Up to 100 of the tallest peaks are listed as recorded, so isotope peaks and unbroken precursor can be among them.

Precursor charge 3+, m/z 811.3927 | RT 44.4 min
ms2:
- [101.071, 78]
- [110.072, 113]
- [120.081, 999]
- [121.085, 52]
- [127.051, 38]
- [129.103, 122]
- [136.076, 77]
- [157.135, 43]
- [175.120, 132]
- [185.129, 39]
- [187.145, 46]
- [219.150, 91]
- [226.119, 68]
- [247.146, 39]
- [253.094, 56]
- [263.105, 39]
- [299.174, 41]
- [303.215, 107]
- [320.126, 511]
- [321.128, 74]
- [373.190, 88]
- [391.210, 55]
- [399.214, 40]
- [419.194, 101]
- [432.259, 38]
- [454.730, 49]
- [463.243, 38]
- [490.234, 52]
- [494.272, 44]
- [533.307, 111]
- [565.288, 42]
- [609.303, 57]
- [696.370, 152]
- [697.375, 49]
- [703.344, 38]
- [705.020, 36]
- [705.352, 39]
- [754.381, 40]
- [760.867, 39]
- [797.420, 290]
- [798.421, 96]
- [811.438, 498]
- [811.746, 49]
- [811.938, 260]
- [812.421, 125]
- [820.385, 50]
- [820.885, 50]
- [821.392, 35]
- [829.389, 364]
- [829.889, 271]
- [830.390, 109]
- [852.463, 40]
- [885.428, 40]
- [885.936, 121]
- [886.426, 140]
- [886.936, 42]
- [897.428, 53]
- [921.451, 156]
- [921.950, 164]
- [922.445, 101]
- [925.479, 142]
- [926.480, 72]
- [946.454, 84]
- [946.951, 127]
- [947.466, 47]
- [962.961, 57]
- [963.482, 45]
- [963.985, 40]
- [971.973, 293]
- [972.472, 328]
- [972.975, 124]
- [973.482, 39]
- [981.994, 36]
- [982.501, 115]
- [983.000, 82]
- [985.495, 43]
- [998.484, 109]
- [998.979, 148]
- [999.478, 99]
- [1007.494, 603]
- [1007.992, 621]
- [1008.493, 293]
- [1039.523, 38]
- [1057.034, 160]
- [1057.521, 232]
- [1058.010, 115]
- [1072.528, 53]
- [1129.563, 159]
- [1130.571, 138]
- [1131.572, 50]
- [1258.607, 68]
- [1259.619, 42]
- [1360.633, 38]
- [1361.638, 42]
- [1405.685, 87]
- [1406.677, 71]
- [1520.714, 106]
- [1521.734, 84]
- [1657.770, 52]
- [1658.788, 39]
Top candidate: GDFVATAIHDFEGFQTYTEKR (prob. 99%)
Modifications: none; Formula: C110H158N28O35; Theoretical neutral mass: 2431.1444 Da; Mass error: +4.9 ppm; Share of listed intensity explained: 75%; Taxon: Nitratidesulfovibrio vulgaris; Termini: one end was not made by the enzyme; Order not fixed by the main ion series: G1-F3
Marked peaks: imm(F) = 120.081; y17(2+) isotope = 1007.992; y17(2+) = 1007.494; b3 = 320.126; y13(2+) = 829.389; y16(2+) isotope = 972.472; y17(2+) 2nd isotope = 1008.493; y16(2+) = 971.973; y6 = 797.420; y13(2+) isotope = 829.889; y15(2+) isotope = 921.950; y18(2+) = 1057.034; y9 = 1129.563; y15(2+) = 921.451; y5 = 696.370; y17-17(2+) = 998.979; y7 = 925.479; y9 isotope = 1130.571; y1 = 175.120; y16(2+) 2nd isotope = 972.975; y14(2+) = 885.936; imm(H) = 110.072; y4 = 533.307; y17-18(2+) = 998.484; y13(2+) 2nd isotope = 830.390; y2 = 303.215; y12 = 1520.714; y15(2+) 2nd isotope = 922.445; b4 = 419.194; y17-17(2+) isotope = 999.478; y6 isotope = 798.421; FV-28 internal = 219.150; y11 = 1405.685; imm(Q) = 101.071; imm(Y) = 136.076; b3 isotope = 321.128; y7 isotope = 926.480; y11 isotope = 1406.677; y10 = 1258.607; y16-18(2+) = 962.961; HD internal = 253.094; y13 = 1657.770; b5 = 490.234; imm(F) isotope = 121.085; y9 2nd isotope = 1131.572; y13-18(2+) = 820.385; y13-18(2+) isotope = 820.885; y7-17(2+) = 454.730; y5 isotope = 697.375; AI-28 internal = 157.135; b13 isotope = 1361.638; y9(2+) = 565.288; y10 isotope = 1259.619; y6(2+) = 399.214; FV internal = 247.146; y18(3+) isotope = 705.352; y12(2+) = 760.867; DF internal = 263.105; y16(2+) 3rd isotope = 973.482; AI internal = 185.129; y11(2+) = 703.344; y7(2+) = 463.243; b13 = 1360.633; y3 = 432.259; y18(3+) = 705.020; y13-18(2+) 2nd isotope = 821.392

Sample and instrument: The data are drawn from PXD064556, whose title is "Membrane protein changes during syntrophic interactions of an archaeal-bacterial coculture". Species in the dataset: Nitratidesulfovibrio vulgaris str. Hildenborough and Methanococcus maripaludis S2. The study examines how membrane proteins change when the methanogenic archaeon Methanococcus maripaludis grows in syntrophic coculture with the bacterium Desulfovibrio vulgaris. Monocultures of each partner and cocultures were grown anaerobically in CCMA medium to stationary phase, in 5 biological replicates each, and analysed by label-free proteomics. Sample conditions: material: whole cells; medium: CCMA medium, anaerobic, 37 °C; time: stationary phase. Peptides were generated by digestion with trypsin. Run on Orbitrap Exploris 480, fragmented with HCD.